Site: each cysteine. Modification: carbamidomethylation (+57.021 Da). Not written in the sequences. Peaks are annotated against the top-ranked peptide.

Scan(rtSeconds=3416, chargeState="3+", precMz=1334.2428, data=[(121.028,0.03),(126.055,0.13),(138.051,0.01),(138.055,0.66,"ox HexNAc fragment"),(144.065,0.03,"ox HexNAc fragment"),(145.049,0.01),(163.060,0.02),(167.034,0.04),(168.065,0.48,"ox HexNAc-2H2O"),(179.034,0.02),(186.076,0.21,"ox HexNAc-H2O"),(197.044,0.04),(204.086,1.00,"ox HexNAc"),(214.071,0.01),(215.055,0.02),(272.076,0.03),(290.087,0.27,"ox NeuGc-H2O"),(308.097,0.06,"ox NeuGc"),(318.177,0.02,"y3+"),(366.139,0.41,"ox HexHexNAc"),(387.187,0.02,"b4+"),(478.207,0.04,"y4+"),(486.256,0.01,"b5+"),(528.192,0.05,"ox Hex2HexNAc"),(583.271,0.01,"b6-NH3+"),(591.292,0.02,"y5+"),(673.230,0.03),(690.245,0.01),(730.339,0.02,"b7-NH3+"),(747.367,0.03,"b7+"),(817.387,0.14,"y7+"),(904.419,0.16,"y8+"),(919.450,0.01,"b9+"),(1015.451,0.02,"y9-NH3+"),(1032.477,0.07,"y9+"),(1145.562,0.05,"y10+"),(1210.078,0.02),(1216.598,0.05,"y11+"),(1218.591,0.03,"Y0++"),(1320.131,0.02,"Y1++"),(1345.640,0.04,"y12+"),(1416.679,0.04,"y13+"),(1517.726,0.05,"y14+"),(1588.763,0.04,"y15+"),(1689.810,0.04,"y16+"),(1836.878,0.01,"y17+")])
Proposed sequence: SLGEVN[+1564.5397]FTATAEALQSPELCGNK
Chance of being right: 0.90
PTMs: an N-glycan of composition HexNAc3Hex4NeuGc1 on N6
Formula: C162H262N32O82S
Monoisotopic mass: 3999.7036 Da
Matched intensity: 91%
Cleavages seen: 16 of 22
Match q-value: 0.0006
Source protein: Pregnancy zone protein (Pzp, Q61838)
Observed mass: 3999.707 Da
Order not shown by the fragments: S1-E4, P17-E18, G21-K23

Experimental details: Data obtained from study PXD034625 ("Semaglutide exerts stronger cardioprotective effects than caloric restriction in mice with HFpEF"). The sample comes from Mus musculus. Conditions of this sample: material: blood plasma. The proteins had been digested by trypsin. Tandem mass spectra were obtained by HCD.